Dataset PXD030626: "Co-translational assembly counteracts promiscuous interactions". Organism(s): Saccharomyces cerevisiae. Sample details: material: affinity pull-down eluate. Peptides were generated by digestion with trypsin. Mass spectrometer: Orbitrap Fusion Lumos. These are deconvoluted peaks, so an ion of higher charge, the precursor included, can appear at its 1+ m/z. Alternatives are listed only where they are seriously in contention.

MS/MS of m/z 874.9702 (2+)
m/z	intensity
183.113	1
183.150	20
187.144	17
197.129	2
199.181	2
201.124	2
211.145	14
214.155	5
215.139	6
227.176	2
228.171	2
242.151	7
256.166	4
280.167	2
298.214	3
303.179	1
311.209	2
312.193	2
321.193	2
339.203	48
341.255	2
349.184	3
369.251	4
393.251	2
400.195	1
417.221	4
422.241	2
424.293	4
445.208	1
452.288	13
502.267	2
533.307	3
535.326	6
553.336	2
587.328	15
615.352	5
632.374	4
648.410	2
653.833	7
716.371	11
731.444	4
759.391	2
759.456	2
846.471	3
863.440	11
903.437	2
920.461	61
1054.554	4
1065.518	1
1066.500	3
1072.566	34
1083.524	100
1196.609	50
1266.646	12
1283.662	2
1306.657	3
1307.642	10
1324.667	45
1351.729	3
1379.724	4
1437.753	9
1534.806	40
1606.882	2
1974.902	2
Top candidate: TIPIQIYGFEGLNQR
Est. probability: 99%
Modifications: none
Molecular formula: C80H125N21O23
Theoretical neutral mass: 1747.9257 Da
Precursor error: +0.1 ppm
From protein: Nucleoporin NUP57 (NUP57, P48837)
Residues: 347-361
Species: Saccharomyces cerevisiae
Observed mass: 1747.926 Da
Peptide ends: one end was not made by the enzyme
Marked peaks: 183.150 = internal IP-CO; 187.144 = a2; 197.129 = b2-H2O; 211.145 = internal IP; 214.155 = internal IQ-CO; 215.139 = b2; 242.151 = internal IQ; 303.179 = y2; 312.193 = b3; 339.203 = internal PIQ; 400.195 = y3-NH3; 417.221 = y3; 452.288 = internal IPIQ; 535.326 = b5-H2O; 553.336 = b5; 587.328 = y5; 615.352 = internal PIQIY; 648.410 = b6-H2O; 653.833 = y11-H2O++; 716.371 = y6; 759.391 = y13-NH3++; 863.440 = y7; 903.437 = y8-NH3; 920.461 = y8; 1065.518 = y9-H2O; 1066.500 = y9-NH3; 1083.524 = y9; 1196.609 = y10; 1306.657 = y11-H2O; 1307.642 = y11-NH3; 1324.667 = y11; 1437.753 = y12; 1534.806 = y13